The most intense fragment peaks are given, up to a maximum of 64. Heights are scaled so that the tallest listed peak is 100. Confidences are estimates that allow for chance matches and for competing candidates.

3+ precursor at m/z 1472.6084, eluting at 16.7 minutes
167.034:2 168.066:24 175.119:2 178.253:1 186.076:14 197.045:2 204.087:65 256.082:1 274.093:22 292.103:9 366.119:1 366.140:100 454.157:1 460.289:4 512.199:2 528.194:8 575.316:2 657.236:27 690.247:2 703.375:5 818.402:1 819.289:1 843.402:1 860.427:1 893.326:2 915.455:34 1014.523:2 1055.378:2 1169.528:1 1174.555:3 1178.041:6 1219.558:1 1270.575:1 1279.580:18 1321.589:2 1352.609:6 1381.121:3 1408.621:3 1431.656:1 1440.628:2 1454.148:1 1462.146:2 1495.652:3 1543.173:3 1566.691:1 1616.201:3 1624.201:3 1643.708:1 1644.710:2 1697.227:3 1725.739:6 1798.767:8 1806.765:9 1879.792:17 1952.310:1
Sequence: GLTFQQN(HexNAc4Hex5Fuc1NeuAc1)ASSM(ox)C(cam)VPDQDTAIR at M+1, 0.90
Elemental formula: C175H284N34O93S2 | Monoisotopic mass: 4413.7980 Da | Intensity explained: 84% | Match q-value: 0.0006
Marked peaks:
mz,ion
168.07,HexNAc-2H2O
175.12,y1
186.08,HexNAc-H2O
204.09,HexNAc
274.09,NeuAc-H2O
292.10,NeuAc
366.14,HexHexNAc
460.29,y4
512.20,HexHexNAcFuc
528.19,Hex2HexNAc
575.32,y5
657.24,HexHexNAcNeuAc
703.38,y6
818.40,y7
843.40,b8-17
860.43,b8
915.46,y8
1014.52,y9
1174.56,y10
1178.04,Y0^2+
1279.58,Y1^2+
1321.59,y11
1352.61,Y1+Fuc^2+
1381.12,Y2^2+
1408.62,y12
1431.66,y13-64
1440.63,b13
1454.15,Y2+Fuc^2+
1462.15,Y3^2+
1495.65,y13
1543.17,Y4^2+
1566.69,y14
1624.20,Y5^2+

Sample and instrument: Sample origin: Homo sapiens. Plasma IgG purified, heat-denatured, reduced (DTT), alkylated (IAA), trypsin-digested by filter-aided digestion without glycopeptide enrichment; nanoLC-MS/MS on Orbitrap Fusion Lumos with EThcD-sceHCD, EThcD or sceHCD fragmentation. Conditions of this sample: material: blood plasma IgG; clinical group: healthy control. Peptides were produced with trypsin as the protease. Spectra were acquired by HCD fragmentation; the instrument was Orbitrap Fusion Lumos.